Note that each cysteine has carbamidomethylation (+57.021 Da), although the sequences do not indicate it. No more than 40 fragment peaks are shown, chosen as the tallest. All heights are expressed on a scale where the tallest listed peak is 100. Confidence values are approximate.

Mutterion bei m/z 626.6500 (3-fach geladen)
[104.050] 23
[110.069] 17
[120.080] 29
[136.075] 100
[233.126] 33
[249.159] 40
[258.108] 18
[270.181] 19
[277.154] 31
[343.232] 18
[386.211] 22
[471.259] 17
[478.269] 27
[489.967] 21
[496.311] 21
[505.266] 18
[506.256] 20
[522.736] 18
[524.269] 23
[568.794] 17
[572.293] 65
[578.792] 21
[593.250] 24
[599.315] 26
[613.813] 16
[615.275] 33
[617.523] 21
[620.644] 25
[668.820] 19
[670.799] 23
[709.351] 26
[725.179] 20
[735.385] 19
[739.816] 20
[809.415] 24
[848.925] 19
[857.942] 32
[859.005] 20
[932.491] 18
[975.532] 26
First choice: YPSLSLHGIEGAFSGSGAK 60%
Measured neutral mass: 1876.928 Da
Peak identities: y_6 (506.256), y_15++ (709.351), y_17++ (809.415), y_18++ (857.942), y_18+++ (572.293), y_18-H2O++ (848.925), b_11-H2O++ (568.794), a_2 (233.126), precursor-H2O+++ (620.644), int(EGA) (258.108), imm(H) (110.069), imm(F) (120.080), imm(Y) (136.075)

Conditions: Sample organism: Homo sapiens. Conditions of this sample: strain: HepaRG; material: differentiated HepaRG cells; genotype: vector control. Peptides were generated by digestion with trypsin. Instrument: 6550 iFunnel Q-TOF LC/MS.